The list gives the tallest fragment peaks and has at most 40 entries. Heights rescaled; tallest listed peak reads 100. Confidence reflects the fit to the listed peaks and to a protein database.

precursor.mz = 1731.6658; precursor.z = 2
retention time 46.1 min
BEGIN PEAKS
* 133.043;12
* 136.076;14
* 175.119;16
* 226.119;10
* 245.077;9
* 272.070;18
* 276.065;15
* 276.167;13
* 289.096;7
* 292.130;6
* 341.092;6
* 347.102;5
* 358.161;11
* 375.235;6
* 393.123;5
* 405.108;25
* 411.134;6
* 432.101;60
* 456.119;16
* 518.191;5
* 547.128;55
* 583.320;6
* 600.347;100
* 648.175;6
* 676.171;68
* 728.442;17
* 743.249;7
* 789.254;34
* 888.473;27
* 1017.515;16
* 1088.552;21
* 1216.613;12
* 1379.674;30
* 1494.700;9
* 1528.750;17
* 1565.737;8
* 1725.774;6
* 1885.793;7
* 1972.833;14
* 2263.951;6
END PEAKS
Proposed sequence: C[Carbamidomethyl]Q[Ammonia-loss]C[Carbamidomethyl]DELC[Carbamidomethyl]SYYQSC[Carbamidomethyl]C[Carbamidomethyl]ADYQAEC[Carbamidomethyl]KPQVTR, leaning, 75%; else something unlisted, doubtful, 25%
Measured neutral mass: 3461.317 Da
Ion assignments: y1 (175.119), y2 (276.167), y3 (375.235), y5 (600.347), y6 (728.442), y7 (888.473), y8 (1017.515), y9 (1088.552), y10 (1216.613), y11 (1379.674), y12 (1494.700), y13 (1565.737), y14 (1725.774), y15 (1885.793), y16 (1972.833), y18 (2263.951), b2 (272.070), b3 (432.101), b4 (547.128), b5 (676.171), b6 (789.254), y5-NH3 (583.320), a1 (133.043), a5 (648.175), int(PQ) (226.119), int(DE) (245.077), int(C[Carbamidomethyl]D) (276.065), int(YQ) (292.130), int(C[Carbamidomethyl]AD) (347.102), int(DEL) (358.161), int(C[Carbamidomethyl]SY-H2O) (393.123), int(C[Carbamidomethyl]DE) (405.108), int(C[Carbamidomethyl]SY) (411.134), int(C[Carbamidomethyl]DEL) (518.191), imm. Y (136.076)

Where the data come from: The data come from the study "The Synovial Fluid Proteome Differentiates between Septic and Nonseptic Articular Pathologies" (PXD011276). Origin (species): Equus caballus. Synovial fluid treated with hyaluronidase, low-abundance proteins enriched with ProteoMiner beads, on-bead trypsin digestion with RapiGest; nano-LC C18 2 h gradient, Q Exactive HF positive DDA top12 HCD; Progenesis QI label-free quantification. Proteins were subjected to digestion with trypsin.